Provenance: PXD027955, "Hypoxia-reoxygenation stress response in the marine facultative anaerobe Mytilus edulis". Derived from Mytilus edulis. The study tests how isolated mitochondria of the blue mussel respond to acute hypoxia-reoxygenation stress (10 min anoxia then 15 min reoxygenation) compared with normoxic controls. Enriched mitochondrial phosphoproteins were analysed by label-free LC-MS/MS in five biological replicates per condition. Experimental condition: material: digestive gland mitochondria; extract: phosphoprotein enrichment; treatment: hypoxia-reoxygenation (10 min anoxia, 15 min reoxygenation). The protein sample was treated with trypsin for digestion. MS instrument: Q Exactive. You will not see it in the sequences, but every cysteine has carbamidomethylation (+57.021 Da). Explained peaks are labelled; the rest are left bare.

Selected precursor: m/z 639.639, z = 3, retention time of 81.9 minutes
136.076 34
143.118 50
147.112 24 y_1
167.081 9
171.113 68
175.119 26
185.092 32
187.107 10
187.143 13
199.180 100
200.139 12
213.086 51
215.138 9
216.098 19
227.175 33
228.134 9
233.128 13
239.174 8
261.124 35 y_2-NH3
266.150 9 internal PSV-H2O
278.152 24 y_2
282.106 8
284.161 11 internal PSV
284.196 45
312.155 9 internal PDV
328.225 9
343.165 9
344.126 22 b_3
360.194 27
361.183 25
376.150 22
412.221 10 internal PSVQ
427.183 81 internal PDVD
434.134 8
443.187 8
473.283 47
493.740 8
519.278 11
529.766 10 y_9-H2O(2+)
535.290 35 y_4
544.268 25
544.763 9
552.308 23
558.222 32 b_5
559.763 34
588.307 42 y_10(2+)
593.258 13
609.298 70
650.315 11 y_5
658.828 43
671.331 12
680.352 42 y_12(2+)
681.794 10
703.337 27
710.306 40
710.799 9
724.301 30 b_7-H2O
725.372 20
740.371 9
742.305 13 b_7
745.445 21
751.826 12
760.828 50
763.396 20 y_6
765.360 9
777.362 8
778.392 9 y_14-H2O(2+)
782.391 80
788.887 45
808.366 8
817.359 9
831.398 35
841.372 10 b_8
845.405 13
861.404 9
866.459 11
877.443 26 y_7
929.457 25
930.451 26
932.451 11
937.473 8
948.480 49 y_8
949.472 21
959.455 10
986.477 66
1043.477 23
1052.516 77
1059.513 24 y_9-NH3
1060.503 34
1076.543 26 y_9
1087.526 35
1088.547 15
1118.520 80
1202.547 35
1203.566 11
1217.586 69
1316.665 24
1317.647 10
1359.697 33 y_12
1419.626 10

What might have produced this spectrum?
MPDVDPSVQANLDKEMK
P(correct): 99%

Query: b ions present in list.
b3, b5, b7 and b8.

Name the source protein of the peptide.
G-protein coupled receptors family 1 profile domain-containing protein (MEDL_45719, A0A8S3TW68), residues 377 to 393; number of other genes with the same peptide: 1.